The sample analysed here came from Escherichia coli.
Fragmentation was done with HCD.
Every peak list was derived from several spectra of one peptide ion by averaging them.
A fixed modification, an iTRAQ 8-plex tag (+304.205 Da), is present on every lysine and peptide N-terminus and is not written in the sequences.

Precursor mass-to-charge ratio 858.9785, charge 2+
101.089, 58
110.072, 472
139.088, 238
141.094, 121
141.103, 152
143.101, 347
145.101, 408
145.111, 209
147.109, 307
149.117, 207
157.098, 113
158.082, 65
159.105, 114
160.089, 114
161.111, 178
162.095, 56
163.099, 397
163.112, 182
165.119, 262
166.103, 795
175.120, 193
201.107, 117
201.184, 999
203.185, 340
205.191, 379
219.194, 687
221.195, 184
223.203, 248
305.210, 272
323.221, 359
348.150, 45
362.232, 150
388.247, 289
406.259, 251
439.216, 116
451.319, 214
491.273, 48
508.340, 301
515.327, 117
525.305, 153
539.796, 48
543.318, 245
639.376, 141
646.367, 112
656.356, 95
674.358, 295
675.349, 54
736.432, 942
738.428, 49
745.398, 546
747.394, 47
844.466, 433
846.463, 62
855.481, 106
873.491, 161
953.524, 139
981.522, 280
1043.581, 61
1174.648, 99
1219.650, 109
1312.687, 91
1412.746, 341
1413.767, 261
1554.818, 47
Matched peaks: 736.432 = y4+, 745.398 = b4+, 110.072 = immonium H, 844.466 = b5+, 508.340 = y2+, 674.358 = b3+, 981.522 = b6+, 305.210 = cleaved tag, 406.259 = b1+, 543.318 = b2+, 451.319 = y1+, 873.491 = y5+, 525.305 = b2-H2O+, 639.376 = y3+, 953.524 = a6+, 515.327 = a2+, 439.216 = internal-HMAV, 646.367 = a3+, 1174.648 = y8+, 656.356 = y9++, 1043.581 = y7+, 491.273 = b6++, 539.796 = b7++
Plausible peptides:
- THMAVHPMGK, probability 0.99
Mods: only the fixed ones
Molecular formula: C61[13C]14H125N21[15N]2O18S2
Monoisotopic mass: 1715.9425 Da
Cleavages seen: 9 of 9
Species: Escherichia coli